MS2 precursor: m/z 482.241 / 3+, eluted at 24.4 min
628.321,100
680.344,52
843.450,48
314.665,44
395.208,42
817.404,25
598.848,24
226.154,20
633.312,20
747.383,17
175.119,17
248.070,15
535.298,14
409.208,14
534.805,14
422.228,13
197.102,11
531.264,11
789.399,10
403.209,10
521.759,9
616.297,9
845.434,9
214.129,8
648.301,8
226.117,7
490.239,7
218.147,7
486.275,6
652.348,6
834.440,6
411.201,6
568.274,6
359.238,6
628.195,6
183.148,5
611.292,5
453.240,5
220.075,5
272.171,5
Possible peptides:
1. GRPGPSAGHPQMPR | probable
Elemental formula: C60H97N23O17S; Calculated monoisotopic mass: 1443.7153 Da; Bonds covered: 7 of 13; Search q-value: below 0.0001; Precursor neutral mass: 1443.701 Da
Annotation: 175.12: y1, 272.17: y2, 403.21: y3, 531.26: y4, 628.32: y5, 314.67: y5(2+), 616.30: y12(2+), 411.20: y12(3+), 214.13: b2, 680.34: b8, 817.40: b9, 409.21: b9(2+), 521.76: b11(2+), 611.29: y5-NH3, 197.10: b2-NH3, 652.35: a8, 226.12: int(PQ)

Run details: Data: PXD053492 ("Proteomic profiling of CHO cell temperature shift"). The sample was prepared from Cricetulus griseus. Conditions of this sample: strain: CHO-K1 (monoclonal antibody producing); material: cells; medium: SFM-II; treatment: temperature shift to 31 °C. Peptides were generated by digestion with trypsin. MS instrument: Orbitrap Eclipse | fragmentation: HCD.